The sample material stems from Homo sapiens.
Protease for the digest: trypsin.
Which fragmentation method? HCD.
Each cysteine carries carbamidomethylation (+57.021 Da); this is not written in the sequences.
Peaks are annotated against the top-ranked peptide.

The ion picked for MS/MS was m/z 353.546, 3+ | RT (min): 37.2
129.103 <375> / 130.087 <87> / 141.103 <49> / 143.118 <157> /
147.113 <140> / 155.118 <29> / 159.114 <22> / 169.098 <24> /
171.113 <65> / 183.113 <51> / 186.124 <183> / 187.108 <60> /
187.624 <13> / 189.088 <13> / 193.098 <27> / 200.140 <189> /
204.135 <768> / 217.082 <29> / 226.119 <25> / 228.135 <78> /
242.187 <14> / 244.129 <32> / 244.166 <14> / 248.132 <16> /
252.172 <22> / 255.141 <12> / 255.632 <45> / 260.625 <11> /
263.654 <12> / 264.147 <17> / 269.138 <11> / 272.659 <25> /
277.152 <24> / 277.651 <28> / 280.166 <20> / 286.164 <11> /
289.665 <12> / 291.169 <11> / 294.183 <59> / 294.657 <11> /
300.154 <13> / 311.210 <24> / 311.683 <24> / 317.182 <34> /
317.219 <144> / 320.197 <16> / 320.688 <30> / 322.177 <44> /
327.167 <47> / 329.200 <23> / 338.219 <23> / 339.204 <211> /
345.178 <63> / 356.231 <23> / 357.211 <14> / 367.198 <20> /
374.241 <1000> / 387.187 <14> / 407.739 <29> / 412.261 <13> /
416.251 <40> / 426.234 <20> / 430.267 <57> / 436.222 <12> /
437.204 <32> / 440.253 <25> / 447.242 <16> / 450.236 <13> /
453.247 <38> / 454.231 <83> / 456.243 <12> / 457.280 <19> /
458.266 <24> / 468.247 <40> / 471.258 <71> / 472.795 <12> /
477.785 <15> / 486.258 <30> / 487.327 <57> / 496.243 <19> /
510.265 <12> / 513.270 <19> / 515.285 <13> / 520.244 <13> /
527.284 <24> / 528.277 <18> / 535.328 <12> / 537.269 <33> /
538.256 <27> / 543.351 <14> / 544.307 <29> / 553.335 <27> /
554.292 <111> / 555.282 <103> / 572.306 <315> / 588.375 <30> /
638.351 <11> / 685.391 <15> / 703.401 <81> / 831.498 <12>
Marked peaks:
m/z 147.113: y1
m/z 204.135: y2
m/z 317.219: y3
m/z 159.114: y3++
m/z 374.241: y4
m/z 187.624: y4++
m/z 487.327: y5
m/z 244.166: y5++
m/z 588.375: y6
m/z 703.401: y7
m/z 831.498: y8
m/z 416.251: y8++
m/z 472.795: y9++
m/z 228.135: b2
m/z 356.231: b3
m/z 471.258: b4
m/z 572.306: b5
m/z 685.391: b6
m/z 129.103: y1-H2O
m/z 130.087: y1-NH3
m/z 186.124: y2-H2O
m/z 187.108: y2-NH3
m/z 357.211: y4-NH3
m/z 407.739: y8-NH3++
m/z 338.219: b3-H2O
m/z 339.204: b3-NH3
m/z 453.247: b4-H2O
m/z 454.231: b4-NH3
m/z 554.292: b5-H2O
m/z 555.282: b5-NH3
m/z 277.651: b5-H2O++
m/z 200.140: a2
m/z 544.307: a5
m/z 143.118: int. LG-CO
m/z 171.113: int. LG
m/z 189.088: int. DT-CO
m/z 217.082: int. DT
m/z 242.187: int. LK
m/z 244.129: int. KD
m/z 327.167: int. KDT-H2O
m/z 345.178: int. KDT
m/z 387.187: int. DTLG
m/z 458.266: int. LKDT
Interpretation: NLKDTLGIGK
Match confidence: low
Could also be: NLKDTLGLGK [low]
The I/L forms fit the peaks equally well.
Observed mass: 1057.616 Da